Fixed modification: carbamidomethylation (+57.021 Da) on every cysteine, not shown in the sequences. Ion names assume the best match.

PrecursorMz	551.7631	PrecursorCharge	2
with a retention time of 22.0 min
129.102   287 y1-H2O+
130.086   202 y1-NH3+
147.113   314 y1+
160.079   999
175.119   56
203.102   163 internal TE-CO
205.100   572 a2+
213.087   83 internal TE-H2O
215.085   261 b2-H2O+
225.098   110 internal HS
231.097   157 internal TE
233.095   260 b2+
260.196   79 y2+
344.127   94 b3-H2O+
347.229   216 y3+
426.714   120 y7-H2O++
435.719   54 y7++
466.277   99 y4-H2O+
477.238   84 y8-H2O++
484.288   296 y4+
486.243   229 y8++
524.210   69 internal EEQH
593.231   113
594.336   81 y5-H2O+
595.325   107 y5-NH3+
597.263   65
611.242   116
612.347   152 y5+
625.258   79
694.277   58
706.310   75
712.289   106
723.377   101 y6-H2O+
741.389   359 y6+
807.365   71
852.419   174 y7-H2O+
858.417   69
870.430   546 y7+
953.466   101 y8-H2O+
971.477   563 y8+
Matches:
#1 MTEEQHSLK: very high
Modifications: none; Theoretical neutral mass: 1101.5125 Da; Explained intensity: 77%; Organism: Homo sapiens; Order not fixed by the main ion series: none

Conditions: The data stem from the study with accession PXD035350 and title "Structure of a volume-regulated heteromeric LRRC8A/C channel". Species listed for the study: Homo sapiens and Mus musculus. The peptides come from proteins digested with trypsin. Recorded on Orbitrap Exploris 480.